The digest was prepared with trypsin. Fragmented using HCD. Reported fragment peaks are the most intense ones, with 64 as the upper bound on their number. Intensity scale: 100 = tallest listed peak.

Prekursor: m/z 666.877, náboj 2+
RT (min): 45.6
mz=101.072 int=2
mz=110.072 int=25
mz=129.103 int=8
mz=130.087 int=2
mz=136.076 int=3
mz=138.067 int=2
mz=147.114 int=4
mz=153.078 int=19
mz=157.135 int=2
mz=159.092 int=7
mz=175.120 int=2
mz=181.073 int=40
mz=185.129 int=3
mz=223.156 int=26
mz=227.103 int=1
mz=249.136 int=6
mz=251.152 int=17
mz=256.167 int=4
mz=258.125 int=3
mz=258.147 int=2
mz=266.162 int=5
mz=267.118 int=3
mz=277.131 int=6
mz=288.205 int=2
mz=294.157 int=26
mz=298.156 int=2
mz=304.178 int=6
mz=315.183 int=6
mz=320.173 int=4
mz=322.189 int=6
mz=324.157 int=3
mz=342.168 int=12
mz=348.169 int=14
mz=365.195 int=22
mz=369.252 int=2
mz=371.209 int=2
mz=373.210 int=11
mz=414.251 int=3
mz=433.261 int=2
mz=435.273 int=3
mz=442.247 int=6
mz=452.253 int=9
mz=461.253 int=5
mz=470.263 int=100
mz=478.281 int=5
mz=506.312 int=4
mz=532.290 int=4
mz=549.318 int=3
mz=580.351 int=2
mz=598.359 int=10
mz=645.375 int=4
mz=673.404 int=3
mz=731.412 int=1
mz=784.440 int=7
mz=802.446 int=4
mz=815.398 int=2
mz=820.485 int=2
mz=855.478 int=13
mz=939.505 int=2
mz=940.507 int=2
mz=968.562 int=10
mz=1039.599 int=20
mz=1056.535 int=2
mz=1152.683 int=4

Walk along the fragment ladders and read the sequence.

Precursor at m/z 666.877 and 2+, hence neutral mass 1331.739 Da.

Starting from water plus a proton (19.018), the y series reads from the C-terminus:
y1 147.114: +128.096 = K
y3 373.210: +226.096 = perhaps E + P (order unknown)
y4 470.263: +97.053 = P
y5 598.359: +128.096 = K
y6 784.440: +186.081 = W
y7 855.478: +71.038 = A
y8 968.562: +113.084 = L/I
y9 1039.599: +71.037 = A
y10 1152.683: +113.084 = L/I
Mass difference, last y ion to MH+: 180.06 = H with the terminal +43.01

b ions: N-terminus first, starting mass one proton (1.007):
b1 181.073: +180.066 = H with the terminal +43.01
b2 294.157: +113.084 = L/I
b3 365.195: +71.038 = A
b4 478.281: +113.086 = L/I
b5 549.318: +71.037 = A

Combined: [+43.0058]-HLALAWKP[226.096]K. These steps give only the mass of each gap. L stands for leucine or isoleucine, which have the same mass.

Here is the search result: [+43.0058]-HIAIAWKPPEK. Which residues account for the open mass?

226.096: PE, 226.095 by calculation
Whole peptide: calculated 1331.735 Da, measured 1331.739.

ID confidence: 0.99
Fragment ions: 110.07 [immonium H], 129.10 [y(1)-H2O], 130.09 [y(1)-NH3], 147.11 [y(1)], 153.08 [a(1)], 157.14 [int IA-CO], 159.09 [immonium W], 181.07 [b(1)], 185.13 [int IA], 227.10 [int PE], 256.17 [int AIA], 258.13 [int AW], 258.15 [y(2)-H2O], 266.16 [a(2)], 294.16 [b(2)], 315.18 [int WK], 324.16 [int PPE], 365.20 [b(3)], 369.25 [int IAIA], 371.21 [int IAW], 373.21 [y(3)], 442.25 [int AIAW], 452.25 [y(4)-H2O], 470.26 [y(4)], 478.28 [b(4)], 549.32 [b(5)], 580.35 [y(5)-H2O], 598.36 [y(5)], 784.44 [y(6)], 855.48 [y(7)], 968.56 [y(8)], 1039.60 [y(9)], 1152.68 [y(10)]